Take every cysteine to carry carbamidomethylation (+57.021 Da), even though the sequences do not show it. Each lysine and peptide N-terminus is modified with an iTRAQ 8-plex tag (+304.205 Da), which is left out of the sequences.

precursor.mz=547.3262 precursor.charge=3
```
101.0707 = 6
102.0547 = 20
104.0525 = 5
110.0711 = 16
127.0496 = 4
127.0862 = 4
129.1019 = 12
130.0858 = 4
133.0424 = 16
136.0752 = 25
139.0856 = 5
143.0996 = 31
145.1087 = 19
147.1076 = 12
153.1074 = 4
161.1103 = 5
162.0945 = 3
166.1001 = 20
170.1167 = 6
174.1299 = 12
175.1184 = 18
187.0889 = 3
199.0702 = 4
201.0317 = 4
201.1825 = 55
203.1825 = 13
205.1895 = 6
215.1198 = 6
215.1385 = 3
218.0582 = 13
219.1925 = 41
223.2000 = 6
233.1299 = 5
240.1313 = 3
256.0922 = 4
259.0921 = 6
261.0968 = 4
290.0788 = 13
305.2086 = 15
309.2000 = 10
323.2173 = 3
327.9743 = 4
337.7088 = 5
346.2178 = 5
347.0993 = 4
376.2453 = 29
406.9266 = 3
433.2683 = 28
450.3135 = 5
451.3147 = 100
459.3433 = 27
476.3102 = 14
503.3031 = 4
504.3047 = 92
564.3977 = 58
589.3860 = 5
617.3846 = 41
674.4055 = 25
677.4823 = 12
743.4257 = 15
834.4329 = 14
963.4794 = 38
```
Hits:
  AGAIGCELLK (firm)
Elemental formula: C58[13C]14H126N18[15N]2O20S
Monoisotopic mass: 1638.9588 Da
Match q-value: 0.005
Measured neutral mass: 1638.957 Da
Peptide ends: one end was not made by the enzyme
Annotated peaks: 451.3147 is y1; 504.3047 is b3; 564.3977 is y2; 617.3846 is b4; 963.4794 is b7; 376.2453 is b1; 433.2683 is b2; 674.4055 is b5; 102.0547 is Imm-E; 133.0424 is Imm-C(cam); 305.2086 is whole tag; 476.3102 is a3; 834.4329 is b6; 218.0582 is int(GC); 290.0788 is int(CE); 677.4823 is y3; 347.0993 is int(GCE)

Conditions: The proteins were cleaved with trypsin. Recorded on Q Exactive.